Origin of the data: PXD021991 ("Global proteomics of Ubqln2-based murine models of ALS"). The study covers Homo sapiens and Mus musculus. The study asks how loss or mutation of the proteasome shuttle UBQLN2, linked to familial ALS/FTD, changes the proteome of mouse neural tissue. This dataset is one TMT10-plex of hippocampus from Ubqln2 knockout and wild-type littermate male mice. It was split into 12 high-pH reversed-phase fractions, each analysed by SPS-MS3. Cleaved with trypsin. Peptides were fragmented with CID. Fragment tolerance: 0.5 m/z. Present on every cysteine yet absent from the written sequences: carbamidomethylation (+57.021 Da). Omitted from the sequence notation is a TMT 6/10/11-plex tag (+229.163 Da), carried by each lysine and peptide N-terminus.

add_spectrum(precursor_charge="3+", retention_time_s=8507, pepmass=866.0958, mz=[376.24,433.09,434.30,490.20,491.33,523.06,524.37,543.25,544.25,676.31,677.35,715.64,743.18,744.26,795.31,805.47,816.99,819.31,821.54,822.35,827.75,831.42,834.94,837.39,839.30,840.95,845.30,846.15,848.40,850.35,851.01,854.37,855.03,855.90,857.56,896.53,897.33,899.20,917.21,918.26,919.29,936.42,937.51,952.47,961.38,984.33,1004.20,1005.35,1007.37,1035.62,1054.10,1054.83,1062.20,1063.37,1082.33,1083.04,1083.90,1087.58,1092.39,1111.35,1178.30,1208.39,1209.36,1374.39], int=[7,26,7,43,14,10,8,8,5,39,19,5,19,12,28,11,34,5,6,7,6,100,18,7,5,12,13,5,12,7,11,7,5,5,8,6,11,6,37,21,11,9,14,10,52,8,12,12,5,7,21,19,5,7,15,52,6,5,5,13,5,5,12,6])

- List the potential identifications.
  SPESLSSPAM(ox)EDLAMEWGGK
How sure: 95%

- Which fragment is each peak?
  y1 376.24, y2 433.09, y3 490.20, y3 M+1 491.33, b3 543.25, y4 676.31, y4 M+1 677.35, b5 743.18, b13++ 795.31, y5 805.47, b15++ 896.53, b7-H2O 899.20, b7 917.21, b7 M+1 918.26, y6 936.42, b16++ 961.38, y7 1007.37, b17++ 1054.10, b18++ 1082.33, b19++ 1111.35

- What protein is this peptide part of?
  Microtubule-associated protein 1A (Map1a, Q9QYR6, Mus musculus), residues 1310 to 1329.

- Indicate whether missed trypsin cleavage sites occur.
  The peptide contains none.